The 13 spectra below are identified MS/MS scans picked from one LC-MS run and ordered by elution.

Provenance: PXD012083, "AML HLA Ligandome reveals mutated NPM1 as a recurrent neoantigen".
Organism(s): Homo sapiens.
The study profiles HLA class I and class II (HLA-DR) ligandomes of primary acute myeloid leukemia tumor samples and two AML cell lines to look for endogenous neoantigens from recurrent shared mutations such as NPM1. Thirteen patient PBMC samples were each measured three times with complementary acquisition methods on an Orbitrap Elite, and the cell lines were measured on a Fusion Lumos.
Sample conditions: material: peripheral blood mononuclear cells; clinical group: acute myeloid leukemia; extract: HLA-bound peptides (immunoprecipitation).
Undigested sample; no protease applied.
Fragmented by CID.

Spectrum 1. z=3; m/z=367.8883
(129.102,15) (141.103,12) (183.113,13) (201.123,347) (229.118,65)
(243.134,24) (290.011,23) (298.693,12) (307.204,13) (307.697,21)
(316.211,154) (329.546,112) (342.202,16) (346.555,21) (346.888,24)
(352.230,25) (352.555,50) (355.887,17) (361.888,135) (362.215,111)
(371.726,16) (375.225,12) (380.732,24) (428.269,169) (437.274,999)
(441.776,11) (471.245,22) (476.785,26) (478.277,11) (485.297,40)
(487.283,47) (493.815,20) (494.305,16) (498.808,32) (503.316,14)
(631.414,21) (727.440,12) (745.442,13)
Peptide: DILEKKVEK [99%]
Modifications: none | Elemental formula: C49H88N12O16 | Cleavages seen: 7 of 8
Peaks accounted for:
* 375.225 = y3
* 503.316 = y4
* 631.414 = y5
* 316.211 = y5²⁺
* 380.732 = y6²⁺
* 437.274 = y7²⁺
* 493.815 = y8²⁺
* 329.546 = y8³⁺
* 229.118 = b2
* 342.202 = b3
* 471.245 = b4
* 727.440 = b6
* 478.277 = b8²⁺
* 129.102 = y1-H2O
* 307.204 = y5-H2O²⁺
* 307.697 = y5-NH3²⁺
* 371.726 = y6-H2O²⁺
* 428.269 = y7-H2O²⁺
* 201.123 = a2
* 361.888 = prec-H2O³⁺
* 362.215 = prec-NH3³⁺
* 243.134 = int LE

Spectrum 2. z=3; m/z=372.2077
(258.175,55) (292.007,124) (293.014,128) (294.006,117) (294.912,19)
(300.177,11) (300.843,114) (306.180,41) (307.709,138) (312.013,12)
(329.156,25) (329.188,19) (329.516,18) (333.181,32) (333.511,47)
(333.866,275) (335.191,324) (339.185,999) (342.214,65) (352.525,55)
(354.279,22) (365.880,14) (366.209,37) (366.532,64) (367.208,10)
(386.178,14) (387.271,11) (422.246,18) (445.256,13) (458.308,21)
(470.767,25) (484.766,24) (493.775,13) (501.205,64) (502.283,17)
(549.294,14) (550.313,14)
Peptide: DRNDRAIRV [90%]
Modifications: none | Elemental formula: C44H79N19O15 | Cleavages seen: 6 of 8
Peaks accounted for:
* 387.271 = y3
* 458.308 = y4
* 307.709 = y5²⁺
* 422.246 = y7²⁺
* 333.866 = y8³⁺
* 386.178 = b3
* 501.205 = b4
* 329.156 = b5²⁺
* 366.532 = prec-NH3³⁺

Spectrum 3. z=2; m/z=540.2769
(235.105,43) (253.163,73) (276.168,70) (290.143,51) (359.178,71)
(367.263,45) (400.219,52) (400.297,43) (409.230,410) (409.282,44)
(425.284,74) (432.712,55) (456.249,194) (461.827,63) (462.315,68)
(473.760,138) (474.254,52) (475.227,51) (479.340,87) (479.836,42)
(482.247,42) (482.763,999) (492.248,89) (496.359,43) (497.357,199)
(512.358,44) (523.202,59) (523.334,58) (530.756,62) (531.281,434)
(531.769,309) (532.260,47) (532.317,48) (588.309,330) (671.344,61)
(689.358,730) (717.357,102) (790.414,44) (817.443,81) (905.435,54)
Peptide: DFKTGQIDR [99%]
Modifications: none | Elemental formula: C46H74N14O16 | Cleavages seen: 7 of 8
Peaks accounted for:
* 290.143 = y2
* 531.281 = y4
* 588.309 = y5
* 689.358 = y6
* 817.443 = y7
* 409.230 = y7²⁺
* 482.763 = y8²⁺
* 492.248 = b4
* 790.414 = b7
* 905.435 = b8
* 671.344 = y6-H2O
* 400.219 = y7-H2O²⁺
* 473.760 = y8-H2O²⁺
* 474.254 = y8-NH3²⁺
* 475.227 = b4-NH3
* 235.105 = a2
* 531.769 = prec-NH3²⁺
* 276.168 = int FK

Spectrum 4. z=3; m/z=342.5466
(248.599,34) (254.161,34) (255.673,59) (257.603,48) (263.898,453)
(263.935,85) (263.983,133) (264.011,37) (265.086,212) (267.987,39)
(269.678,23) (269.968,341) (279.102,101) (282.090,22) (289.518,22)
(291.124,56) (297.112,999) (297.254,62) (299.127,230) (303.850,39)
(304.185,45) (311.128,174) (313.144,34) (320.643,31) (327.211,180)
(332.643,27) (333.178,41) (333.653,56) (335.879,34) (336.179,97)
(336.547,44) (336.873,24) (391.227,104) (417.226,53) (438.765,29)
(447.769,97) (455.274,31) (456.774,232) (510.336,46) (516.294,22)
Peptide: RPYVHKIL [90%]
Modifications: none | Elemental formula: C49H80N14O10 | Cleavages seen: 5 of 7
Peaks accounted for:
* 510.336 = y4
* 255.673 = y4²⁺
* 254.161 = b2
* 417.226 = b3
* 516.294 = b4
* 391.227 = b6²⁺
* 447.769 = b7²⁺
* 438.765 = b7-H2O²⁺
* 336.547 = prec-H2O³⁺
* 336.873 = prec-NH3³⁺

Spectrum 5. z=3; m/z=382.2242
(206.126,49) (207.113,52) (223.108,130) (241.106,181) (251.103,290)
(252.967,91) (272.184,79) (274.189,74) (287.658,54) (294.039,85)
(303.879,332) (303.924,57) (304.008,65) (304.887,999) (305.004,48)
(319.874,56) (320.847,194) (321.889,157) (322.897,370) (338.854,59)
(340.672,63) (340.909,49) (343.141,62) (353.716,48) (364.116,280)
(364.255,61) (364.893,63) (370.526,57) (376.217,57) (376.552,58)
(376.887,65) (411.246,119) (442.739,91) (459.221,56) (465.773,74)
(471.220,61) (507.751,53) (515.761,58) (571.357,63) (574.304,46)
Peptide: TIRSIYHVR [90%]
Modifications: none | Elemental formula: C51H85N17O13 | Cleavages seen: 4 of 8
Peaks accounted for:
* 274.189 = y2
* 411.246 = y3
* 206.126 = y3²⁺
* 574.304 = y4
* 287.658 = y4²⁺
* 465.773 = y7²⁺
* 571.357 = b5
* 376.217 = prec-H2O³⁺
* 376.552 = prec-NH3³⁺
* 376.887 = prec-NH3³⁺+i

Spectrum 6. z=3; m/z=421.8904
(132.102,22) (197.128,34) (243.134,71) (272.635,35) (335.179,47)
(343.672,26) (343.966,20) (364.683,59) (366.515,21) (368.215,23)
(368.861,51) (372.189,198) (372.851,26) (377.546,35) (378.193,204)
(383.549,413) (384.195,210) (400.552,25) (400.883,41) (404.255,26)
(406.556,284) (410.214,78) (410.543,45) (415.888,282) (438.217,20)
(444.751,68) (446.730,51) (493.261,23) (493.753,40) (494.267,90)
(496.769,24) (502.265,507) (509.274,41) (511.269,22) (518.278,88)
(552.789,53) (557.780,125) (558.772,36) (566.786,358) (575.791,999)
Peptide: DRYHRFKEL [99%]
Modifications: none | Elemental formula: C57H86N18O15 | Cleavages seen: 6 of 8
Peaks accounted for:
* 132.102 = y1
* 496.769 = y7²⁺
* 383.549 = y8³⁺
* 364.683 = b5²⁺
* 438.217 = b6²⁺
* 502.265 = b7²⁺
* 566.786 = b8²⁺
* 243.134 = y2-H2O
* 493.261 = b7-H2O²⁺
* 493.753 = b7-NH3²⁺
* 557.780 = b8-H2O²⁺
* 415.888 = prec-H2O³⁺

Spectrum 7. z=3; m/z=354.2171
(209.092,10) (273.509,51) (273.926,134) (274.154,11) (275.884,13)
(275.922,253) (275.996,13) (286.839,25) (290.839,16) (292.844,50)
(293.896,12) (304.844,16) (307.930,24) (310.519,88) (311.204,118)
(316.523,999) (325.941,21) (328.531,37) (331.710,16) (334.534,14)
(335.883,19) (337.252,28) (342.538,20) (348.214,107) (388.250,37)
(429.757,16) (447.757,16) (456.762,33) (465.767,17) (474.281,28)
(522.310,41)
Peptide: ERLFRRAL [90%]
Modifications: none | Elemental formula: C47H81N17O11 | Cleavages seen: 4 of 7
Peaks accounted for:
* 331.710 = y5²⁺
* 388.250 = y6²⁺
* 311.204 = y7³⁺
* 429.757 = b6²⁺
* 456.762 = b7-NH3²⁺
* 348.214 = prec-H2O³⁺

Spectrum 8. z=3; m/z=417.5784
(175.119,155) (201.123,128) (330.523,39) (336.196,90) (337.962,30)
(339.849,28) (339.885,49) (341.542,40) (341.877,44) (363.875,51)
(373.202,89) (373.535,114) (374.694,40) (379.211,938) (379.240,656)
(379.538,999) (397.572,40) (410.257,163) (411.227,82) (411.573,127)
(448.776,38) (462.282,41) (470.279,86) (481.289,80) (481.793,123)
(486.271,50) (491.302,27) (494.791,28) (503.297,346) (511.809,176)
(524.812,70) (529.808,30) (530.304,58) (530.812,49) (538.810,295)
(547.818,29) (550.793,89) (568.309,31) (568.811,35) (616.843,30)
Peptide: DLWVRIRHR [85%]; or other [15%]
Modifications: none | Elemental formula: C56H91N21O12 | Cleavages seen: 4 of 8
Peaks accounted for:
* 175.119 = y1
* 511.809 = y7²⁺
* 341.542 = y7³⁺
* 379.240 = y8³⁺
* 470.279 = b7²⁺
* 538.810 = b8²⁺
* 410.257 = y6-NH3²⁺
* 503.297 = y7-NH3²⁺
* 529.808 = b8-H2O²⁺
* 530.304 = b8-NH3²⁺
* 201.123 = a2
* 411.573 = prec-H2O³⁺
* 341.877 = y7³⁺+i

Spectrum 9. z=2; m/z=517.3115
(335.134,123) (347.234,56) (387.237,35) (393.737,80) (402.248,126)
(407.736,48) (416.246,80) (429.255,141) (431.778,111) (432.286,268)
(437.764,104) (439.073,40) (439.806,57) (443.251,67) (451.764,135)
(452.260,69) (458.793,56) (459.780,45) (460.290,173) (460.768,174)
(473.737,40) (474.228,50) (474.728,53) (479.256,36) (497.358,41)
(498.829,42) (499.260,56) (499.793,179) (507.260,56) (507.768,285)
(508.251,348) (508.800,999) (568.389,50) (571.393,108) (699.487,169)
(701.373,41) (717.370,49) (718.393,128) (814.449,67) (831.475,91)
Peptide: NGYKRVLAL [99%]
Modifications: none | Elemental formula: C47H80N14O12 | Cleavages seen: 7 of 8
Peaks accounted for:
* 571.393 = y5
* 699.487 = y6
* 431.778 = y7²⁺
* 460.290 = y8²⁺
* 335.134 = b3
* 718.393 = b6
* 831.475 = b7
* 416.246 = b7²⁺
* 451.764 = b8²⁺
* 701.373 = b6-NH3
* 814.449 = b7-NH3
* 407.736 = b7-NH3²⁺
* 443.251 = b8-NH3²⁺
* 508.800 = prec-NH3²⁺
* 497.358 = int KRVL

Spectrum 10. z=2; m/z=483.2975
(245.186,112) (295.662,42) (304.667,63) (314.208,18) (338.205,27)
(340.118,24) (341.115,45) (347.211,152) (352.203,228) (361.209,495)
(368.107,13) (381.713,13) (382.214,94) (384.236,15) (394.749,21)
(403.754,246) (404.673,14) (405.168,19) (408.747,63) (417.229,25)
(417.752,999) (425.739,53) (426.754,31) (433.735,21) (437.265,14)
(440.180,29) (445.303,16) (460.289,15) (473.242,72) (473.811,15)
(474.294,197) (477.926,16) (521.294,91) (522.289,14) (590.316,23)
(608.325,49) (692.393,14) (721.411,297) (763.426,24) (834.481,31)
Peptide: NRLHSIIL [99%]
Modifications: none | Elemental formula: C43H76N14O11 | Cleavages seen: 5 of 7
Peaks accounted for:
* 245.186 = y2
* 445.303 = y4
* 384.236 = b3
* 521.294 = b4
* 608.325 = b5
* 304.667 = b5²⁺
* 721.411 = b6
* 361.209 = b6²⁺
* 417.752 = b7²⁺
* 590.316 = b5-H2O
* 295.662 = b5-H2O²⁺
* 352.203 = b6-H2O²⁺
* 408.747 = b7-H2O²⁺
* 474.294 = prec-H2O²⁺
* 314.208 = int SII

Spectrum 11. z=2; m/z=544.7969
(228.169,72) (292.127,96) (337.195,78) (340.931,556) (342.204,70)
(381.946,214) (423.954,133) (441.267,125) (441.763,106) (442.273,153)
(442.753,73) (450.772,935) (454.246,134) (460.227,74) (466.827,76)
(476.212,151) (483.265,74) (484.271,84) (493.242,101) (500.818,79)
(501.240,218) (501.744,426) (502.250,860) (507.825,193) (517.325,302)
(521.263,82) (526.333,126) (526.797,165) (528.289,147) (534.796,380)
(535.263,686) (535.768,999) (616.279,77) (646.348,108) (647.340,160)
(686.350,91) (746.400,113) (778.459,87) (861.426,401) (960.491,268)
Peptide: KVWKAPSSW [90%]
Modifications: none | Elemental formula: C53H77N13O12 | Cleavages seen: 5 of 8
Peaks accounted for:
* 292.127 = y2
* 476.212 = y4
* 861.426 = y7
* 960.491 = y8
* 228.169 = b2
* 442.753 = b8²⁺

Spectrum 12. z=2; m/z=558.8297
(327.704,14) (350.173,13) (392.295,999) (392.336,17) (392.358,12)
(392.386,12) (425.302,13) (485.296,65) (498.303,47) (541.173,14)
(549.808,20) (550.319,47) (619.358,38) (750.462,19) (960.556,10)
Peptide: RLLDRLPSF [90%]
Modifications: none | Elemental formula: C51H85N15O13 | Cleavages seen: 4 of 8
Peaks accounted for:
* 350.173 = y3
* 619.358 = y5
* 960.556 = y8
* 498.303 = b4
* 327.704 = b5²⁺
* 750.462 = b6-NH3
* 550.319 = prec-NH3²⁺

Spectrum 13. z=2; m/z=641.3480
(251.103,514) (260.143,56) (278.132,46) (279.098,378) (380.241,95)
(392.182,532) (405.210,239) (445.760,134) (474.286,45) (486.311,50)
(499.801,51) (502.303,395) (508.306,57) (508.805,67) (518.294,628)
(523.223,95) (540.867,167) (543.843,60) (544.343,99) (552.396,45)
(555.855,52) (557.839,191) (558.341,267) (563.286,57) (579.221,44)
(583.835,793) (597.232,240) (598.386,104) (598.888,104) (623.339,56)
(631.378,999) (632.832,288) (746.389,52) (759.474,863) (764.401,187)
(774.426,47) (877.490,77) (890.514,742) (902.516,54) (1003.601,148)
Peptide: DYLMKILTER [99%]
Modifications: none | Elemental formula: C57H96N14O17S | Cleavages seen: 7 of 9
Peaks accounted for:
* 405.210 = y3
* 518.294 = y4
* 631.378 = y5
* 759.474 = y6
* 380.241 = y6²⁺
* 890.514 = y7
* 445.760 = y7²⁺
* 1003.601 = y8
* 502.303 = y8²⁺
* 583.835 = y9²⁺
* 279.098 = b2
* 392.182 = b3
* 523.223 = b4
* 764.401 = b6
* 877.490 = b7
* 746.389 = b6-H2O
* 251.103 = a2
* 632.832 = prec-NH3²⁺
* 260.143 = int MK
* 486.311 = int LMKI